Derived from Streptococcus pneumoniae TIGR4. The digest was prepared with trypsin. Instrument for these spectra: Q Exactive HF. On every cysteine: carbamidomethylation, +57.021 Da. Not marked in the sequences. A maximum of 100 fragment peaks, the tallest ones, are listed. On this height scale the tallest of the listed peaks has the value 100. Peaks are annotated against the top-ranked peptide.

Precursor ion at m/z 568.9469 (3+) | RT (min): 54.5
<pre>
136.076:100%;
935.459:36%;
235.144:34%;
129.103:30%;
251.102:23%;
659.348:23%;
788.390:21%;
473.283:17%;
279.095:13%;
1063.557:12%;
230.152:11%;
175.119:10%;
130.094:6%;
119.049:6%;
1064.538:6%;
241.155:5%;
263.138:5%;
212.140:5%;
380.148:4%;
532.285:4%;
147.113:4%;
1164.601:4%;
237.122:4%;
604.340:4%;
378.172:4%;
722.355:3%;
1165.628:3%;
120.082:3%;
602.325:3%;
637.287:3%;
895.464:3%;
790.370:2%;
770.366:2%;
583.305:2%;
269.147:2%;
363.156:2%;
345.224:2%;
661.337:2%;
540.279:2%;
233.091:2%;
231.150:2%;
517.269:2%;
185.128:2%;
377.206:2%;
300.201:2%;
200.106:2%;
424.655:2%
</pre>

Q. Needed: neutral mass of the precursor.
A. First m/z − 1.00728, then × 3: 1703.819 Da.

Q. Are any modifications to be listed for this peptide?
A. The answer is no.

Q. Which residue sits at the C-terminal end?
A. It is arginine (R).

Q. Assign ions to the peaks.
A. y1 +R 175.12 | y3 +AV 345.22 | y5 +GA 473.28 | y6 +E 602.33 | y7 +G 659.35 | y8 +E 788.39 | y9 +F 935.46 | y10 +K 1063.56 | y10²⁺ 532.29 | y11 +T 1164.60 | b2 +VY 263.14 | b6 770.37 | a2 235.14 | int(TK-H2O) 212.14 | int(TK) 230.15 | int(DYT) 380.15 | int(YTKF) 540.28 | Imm-F 120.08 | Imm-Y 136.08

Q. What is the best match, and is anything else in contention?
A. {"VYDYTKFEGEGAAVR": "near certain, 99%"}

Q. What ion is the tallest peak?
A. The peak at m/z 136.076 belongs to Imm-Y, i.e. the immonium ion of tyrosine.